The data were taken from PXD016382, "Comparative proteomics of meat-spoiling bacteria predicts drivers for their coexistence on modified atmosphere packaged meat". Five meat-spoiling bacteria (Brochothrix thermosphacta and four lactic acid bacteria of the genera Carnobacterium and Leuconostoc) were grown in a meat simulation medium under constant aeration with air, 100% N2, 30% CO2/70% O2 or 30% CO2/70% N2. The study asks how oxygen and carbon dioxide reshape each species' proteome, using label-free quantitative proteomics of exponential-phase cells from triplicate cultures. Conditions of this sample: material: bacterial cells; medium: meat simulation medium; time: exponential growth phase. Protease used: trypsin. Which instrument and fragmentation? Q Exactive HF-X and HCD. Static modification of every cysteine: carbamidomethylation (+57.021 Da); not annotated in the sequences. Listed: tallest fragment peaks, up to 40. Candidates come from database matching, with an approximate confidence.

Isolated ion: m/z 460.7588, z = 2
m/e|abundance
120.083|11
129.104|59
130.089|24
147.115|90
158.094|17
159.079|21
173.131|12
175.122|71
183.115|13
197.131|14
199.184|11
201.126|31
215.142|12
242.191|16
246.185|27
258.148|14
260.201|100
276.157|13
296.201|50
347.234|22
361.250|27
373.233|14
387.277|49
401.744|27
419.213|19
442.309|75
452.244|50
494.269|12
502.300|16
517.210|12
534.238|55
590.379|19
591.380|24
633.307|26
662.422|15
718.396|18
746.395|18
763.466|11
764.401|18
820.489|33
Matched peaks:
- 175.122: y1 +R
- 387.277: y3 +VL
- 502.300: y4 +D
- 764.401: y6 +FD
- 419.213: b3 +RFD
- 534.238: b4 +D
- 633.307: b5 +V
- 746.395: b6 +L
- 158.094: y1-NH3
- 517.210: b4-NH3
- 718.396: a6
- 452.244: p-NH3^2
- 120.083: F immonium
Likeliest peptide: RFDDVLR
Probability correct: 0.99
Modifications: none; Calculated mass: 919.4876 Da; Mass error: +16.8 ppm; Intensity explained: 33%; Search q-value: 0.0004; Source protein: Deglycase general stress protecting enzyme (pfpI, A0A1D2L6T8); Location: 84-90; Residues whose order the peaks leave open: F2-D3